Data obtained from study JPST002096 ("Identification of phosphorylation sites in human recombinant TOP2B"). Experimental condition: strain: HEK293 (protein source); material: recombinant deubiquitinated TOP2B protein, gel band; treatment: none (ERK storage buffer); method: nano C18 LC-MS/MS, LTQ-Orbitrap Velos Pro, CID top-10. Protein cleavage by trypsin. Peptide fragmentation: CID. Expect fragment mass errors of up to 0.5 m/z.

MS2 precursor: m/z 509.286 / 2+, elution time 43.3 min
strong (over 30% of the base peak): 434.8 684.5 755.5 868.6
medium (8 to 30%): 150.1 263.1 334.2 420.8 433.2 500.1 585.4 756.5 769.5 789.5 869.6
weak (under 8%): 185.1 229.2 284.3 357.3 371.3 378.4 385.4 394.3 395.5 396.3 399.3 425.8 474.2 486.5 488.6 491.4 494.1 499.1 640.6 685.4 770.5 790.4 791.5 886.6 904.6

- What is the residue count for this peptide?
  9 amino acid residues.

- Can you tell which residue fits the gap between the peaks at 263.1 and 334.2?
  A difference of 71.1 is observed; it matches alanine (A), residue mass 71.0.

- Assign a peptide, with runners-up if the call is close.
  LDKDIVALM
Est. probability: 99%

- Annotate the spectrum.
  * 868.6 = b8
* 755.5 = b7
* 684.5 = b6
* 434.8 = b8 2+
* 263.1 = y2
* 869.6 = b8 13C
* 585.4 = b5
* 334.2 = y3
* 433.2 = y4
* 789.5 = y7
* 756.5 = b7 13C
* 150.1 = y1
* 500.1 = precursor-H2O 2+
* 685.4 = b6 13C
* 395.5 = y7 2+
* 229.2 = b2
* 904.6 = y8
* 790.4 = y7 13C
* 886.6 = y8-H2O
* 357.3 = b3